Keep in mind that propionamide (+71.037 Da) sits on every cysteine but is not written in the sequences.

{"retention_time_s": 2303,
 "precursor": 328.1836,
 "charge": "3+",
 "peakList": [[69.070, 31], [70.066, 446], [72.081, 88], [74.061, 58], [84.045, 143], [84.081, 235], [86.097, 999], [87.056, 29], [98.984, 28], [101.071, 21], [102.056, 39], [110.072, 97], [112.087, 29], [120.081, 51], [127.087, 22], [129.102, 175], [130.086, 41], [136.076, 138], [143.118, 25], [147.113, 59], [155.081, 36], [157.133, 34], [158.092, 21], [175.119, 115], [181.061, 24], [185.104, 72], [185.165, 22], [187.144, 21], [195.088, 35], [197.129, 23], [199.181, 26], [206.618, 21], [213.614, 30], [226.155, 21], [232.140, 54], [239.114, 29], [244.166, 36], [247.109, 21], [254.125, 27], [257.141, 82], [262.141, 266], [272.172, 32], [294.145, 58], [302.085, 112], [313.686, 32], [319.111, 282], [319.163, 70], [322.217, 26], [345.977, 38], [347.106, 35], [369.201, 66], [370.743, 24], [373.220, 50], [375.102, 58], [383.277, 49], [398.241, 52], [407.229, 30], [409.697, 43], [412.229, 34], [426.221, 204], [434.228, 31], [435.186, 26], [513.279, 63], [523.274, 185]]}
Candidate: ENLLTHQK
ID confidence: leaning, 70%
Lower-ranked matches: ENLITHQK, doubtful, 10%
Ion assignments under the best match:
  74.061 y1^2
  84.045 imm. E-18
  84.081 imm. K-17
  86.097 imm. L/I
  87.056 imm. N
  101.071 imm. Q
  102.056 a1
  110.072 imm. H
  129.102 y1-18
  130.086 y1-17
  147.113 y1
  206.618 y3^2
  257.141 y4^2
  313.686 y5^2
  412.229 y3
  513.279 y4

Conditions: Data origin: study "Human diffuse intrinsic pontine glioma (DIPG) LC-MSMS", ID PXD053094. The sample under study is from Homo sapiens. Recorded for this sample: material: anti-Flag immunoprecipitate from whole-cell lysate; extract: Flag affinity pull-down, SDS-PAGE gel bands. Enzymatic digestion was performed using trypsin. MS/MS on Q Exactive HF, fragmentation by HCD.